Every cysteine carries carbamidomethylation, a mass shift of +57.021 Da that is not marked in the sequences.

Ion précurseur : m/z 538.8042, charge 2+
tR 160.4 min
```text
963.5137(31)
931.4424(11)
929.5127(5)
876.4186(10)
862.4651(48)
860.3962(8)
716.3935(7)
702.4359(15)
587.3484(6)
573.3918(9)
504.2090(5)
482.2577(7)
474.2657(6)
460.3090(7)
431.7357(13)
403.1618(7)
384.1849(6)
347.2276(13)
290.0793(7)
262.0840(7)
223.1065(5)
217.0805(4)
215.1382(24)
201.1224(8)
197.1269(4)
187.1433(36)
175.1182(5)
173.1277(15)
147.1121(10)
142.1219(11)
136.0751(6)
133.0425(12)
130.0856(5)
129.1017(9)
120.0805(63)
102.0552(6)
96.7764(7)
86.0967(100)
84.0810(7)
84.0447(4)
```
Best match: ITCELLSLK [0.99]
Modified residues: only the fixed ones | Chemical formula: C47H85N11O15S | Calculated mass: 1075.5947 Da | Error: -0.8 ppm | Matched intensity: 72% | Measured neutral mass: 1075.594 Da | Residues the ladder does not order: S7-L8
Identified fragments: 147.1121 [y1], 347.2276 [y3], 460.3090 [y4], 573.3918 [y5], 702.4359 [y6], 862.4651 [y7], 431.7357 [y7(2+)], 963.5137 [y8], 482.2577 [y8(2+)], 215.1382 [b2], 504.2090 [b4], 129.1017 [y1-18], 130.0856 [y1-17], 197.1269 [b2-18], 187.1433 [a2], 173.1277 [LS-28 internal], 201.1224 [LS internal], 262.0840 [TC internal], 290.0793 [CE internal], 403.1618 [CEL internal], 84.0447 [E-18 immonium], 84.0810 [K-17 immonium], 86.0967 [L/I immonium], 102.0552 [E immonium], 133.0425 [C(cam) immonium]

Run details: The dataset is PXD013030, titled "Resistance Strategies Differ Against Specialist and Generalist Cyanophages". Conditions of this sample: organism: Synechococcus; treatment: cyanophage infection. The digest was prepared with trypsin. Fragment spectra were generated by HCD and measured on Q Exactive.